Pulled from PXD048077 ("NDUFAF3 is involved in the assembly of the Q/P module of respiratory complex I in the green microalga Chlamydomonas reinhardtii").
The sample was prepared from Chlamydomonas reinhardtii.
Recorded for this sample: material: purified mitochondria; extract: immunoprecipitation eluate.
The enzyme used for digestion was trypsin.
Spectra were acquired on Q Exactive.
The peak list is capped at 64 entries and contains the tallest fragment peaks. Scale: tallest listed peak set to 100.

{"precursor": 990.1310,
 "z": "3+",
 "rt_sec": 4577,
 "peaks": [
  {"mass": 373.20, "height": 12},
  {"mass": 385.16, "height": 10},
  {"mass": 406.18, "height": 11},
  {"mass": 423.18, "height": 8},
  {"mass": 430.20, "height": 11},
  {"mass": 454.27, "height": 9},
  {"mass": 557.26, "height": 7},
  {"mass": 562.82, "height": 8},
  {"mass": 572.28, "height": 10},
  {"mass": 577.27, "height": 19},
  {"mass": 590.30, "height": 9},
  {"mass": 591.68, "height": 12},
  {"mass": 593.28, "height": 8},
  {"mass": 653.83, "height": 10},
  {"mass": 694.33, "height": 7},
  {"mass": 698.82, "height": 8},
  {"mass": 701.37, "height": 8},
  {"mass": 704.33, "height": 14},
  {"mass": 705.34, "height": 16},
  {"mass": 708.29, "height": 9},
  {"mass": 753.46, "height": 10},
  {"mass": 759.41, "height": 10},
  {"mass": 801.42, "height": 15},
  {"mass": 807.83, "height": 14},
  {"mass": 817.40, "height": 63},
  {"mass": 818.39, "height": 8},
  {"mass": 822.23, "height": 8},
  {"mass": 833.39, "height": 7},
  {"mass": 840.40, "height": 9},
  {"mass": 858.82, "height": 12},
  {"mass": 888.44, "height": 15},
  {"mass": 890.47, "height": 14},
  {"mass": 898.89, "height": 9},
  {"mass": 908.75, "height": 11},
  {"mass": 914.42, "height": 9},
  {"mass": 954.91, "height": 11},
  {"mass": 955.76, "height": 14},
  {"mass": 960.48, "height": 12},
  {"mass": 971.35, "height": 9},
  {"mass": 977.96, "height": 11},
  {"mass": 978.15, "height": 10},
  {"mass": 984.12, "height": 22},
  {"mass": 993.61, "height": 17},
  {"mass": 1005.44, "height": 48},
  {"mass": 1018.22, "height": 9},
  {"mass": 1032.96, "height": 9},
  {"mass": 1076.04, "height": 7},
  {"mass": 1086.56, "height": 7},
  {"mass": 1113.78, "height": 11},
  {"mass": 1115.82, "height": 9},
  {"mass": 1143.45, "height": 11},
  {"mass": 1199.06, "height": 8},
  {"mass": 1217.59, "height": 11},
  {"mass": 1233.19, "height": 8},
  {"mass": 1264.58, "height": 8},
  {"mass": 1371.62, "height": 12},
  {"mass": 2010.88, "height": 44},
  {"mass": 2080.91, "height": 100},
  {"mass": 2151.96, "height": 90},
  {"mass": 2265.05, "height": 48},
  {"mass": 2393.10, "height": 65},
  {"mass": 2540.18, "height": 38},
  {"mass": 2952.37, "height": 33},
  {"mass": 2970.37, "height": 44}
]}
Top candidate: DLAEFQLAATLYNAMLENNC(+57.02)SEHASR
Match confidence: fairly high
Not ruled out: none
Mods: carbamidomethylation on C20
Mass error: +7.4 ppm
Intensity explained: 46%
Bonds covered: 7 of 25
Source protein: F-ATPase gamma subunit (CHLRE_15g635850v5, A0A2K3CWG2)
Residues: 271-296
Observed mass: 2967.371 Da
Peak assignments: 2080.91 y18 | 2151.96 y19 | 2393.10 y21 | 817.40 b7 | 1005.44 y17 2+ | 2265.05 y20 | 2540.18 y22 | 984.12 precursor-H2O 3+ | 888.44 b8 | 704.33 b6 | 807.83 y14-H2O 2+ | 954.91 y16 2+